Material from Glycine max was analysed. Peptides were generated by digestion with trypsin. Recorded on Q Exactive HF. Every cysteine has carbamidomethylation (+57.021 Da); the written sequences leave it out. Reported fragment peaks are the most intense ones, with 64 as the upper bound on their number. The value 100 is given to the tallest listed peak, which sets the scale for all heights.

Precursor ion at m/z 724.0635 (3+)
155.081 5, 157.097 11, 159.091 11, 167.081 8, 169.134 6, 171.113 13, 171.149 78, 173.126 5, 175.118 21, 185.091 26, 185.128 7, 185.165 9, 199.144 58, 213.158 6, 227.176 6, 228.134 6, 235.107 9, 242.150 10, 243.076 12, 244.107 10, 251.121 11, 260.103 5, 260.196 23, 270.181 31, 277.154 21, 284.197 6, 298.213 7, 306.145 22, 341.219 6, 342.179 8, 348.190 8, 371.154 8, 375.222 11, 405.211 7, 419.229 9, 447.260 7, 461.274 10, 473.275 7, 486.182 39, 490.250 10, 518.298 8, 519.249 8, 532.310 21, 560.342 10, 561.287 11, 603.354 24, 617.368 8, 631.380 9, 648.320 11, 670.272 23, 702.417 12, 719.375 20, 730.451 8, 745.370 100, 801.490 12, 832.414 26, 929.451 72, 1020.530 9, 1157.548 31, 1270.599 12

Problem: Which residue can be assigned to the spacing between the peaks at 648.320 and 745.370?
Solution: Spacing 97.050 -> proline (P), residue mass 97.053.

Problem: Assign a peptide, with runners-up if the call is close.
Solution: VVAAYLLAVLGGNPSPSADDIK
Estimated probability: 99%

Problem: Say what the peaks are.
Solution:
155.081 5 [unassigned], 157.097 11 [int PS-CO], 159.091 11 [unassigned], 167.081 8 [int PS-H2O], 169.134 6 [unassigned], 171.113 13 [int VA], 171.149 78 [a2], 173.126 5 [unassigned], 175.118 21 [unassigned], 185.091 26 [int PS], 185.128 7 [int LA], 185.165 9 [int VL-CO], 199.144 58 [b2], 213.158 6 [int VL], 227.176 6 [int LL], 228.134 6 [int LGG], 235.107 9 [int AY], 242.150 10 [int VAA], 243.076 12 [unassigned], 244.107 10 [unassigned], 251.121 11 [unassigned], 260.103 5 [unassigned], 260.196 23 [y2], 270.181 31 [b3], 277.154 21 [int YL], 284.197 6 [int LAV], 298.213 7 [int LLA], 306.145 22 [int AAY], 341.219 6 [b4], 342.179 8 [int LGGN], 348.190 8 [int AYL], 371.154 8 [int PSAD], 375.222 11 [y3], 405.211 7 [int VAAY], 419.229 9 [int AAYL], 447.260 7 [unassigned], 461.274 10 [int AYLL], 473.275 7 [unassigned], 486.182 39 [int PSADD], 490.250 10 [y4], 518.298 8 [unassigned], 519.249 8 [unassigned], 532.310 21 [unassigned], 560.342 10 [unassigned], 561.287 11 [y5], 603.354 24 [unassigned], 617.368 8 [b6], 631.380 9 [unassigned], 648.320 11 [y6], 670.272 23 [unassigned], 702.417 12 [unassigned], 719.375 20 [unassigned], 730.451 8 [b7], 745.370 100 [y7], 801.490 12 [b8], 832.414 26 [y8], 929.451 72 [y9], 1020.530 9 [unassigned], 1157.548 31 [y12], 1270.599 12 [unassigned]

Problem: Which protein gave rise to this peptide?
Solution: Uncharacterized protein (GLYMA_13G318200, K7M324), residues 38 to 59; it is shared, with other genes numbering 1.